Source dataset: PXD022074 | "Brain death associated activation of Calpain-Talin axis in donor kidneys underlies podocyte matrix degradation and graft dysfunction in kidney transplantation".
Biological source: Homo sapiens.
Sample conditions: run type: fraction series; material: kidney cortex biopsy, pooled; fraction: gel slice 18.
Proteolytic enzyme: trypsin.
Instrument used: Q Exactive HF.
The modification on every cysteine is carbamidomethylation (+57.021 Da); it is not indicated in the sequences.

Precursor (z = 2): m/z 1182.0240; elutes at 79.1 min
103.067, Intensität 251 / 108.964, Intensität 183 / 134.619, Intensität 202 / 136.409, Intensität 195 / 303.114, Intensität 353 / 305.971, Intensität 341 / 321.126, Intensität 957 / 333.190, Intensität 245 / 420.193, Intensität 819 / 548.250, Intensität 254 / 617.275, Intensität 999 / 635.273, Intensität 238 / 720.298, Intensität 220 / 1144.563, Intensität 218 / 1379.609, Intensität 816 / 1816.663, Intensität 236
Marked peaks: y2 333.190, y12 1379.609, b2 321.126, b3 420.193, b4 548.250, b2-H2O 303.114, b5-H2O 617.275
Candidate: (ac)-FMVQSMFAPTDTSDMEAVWK
Conf.: 40%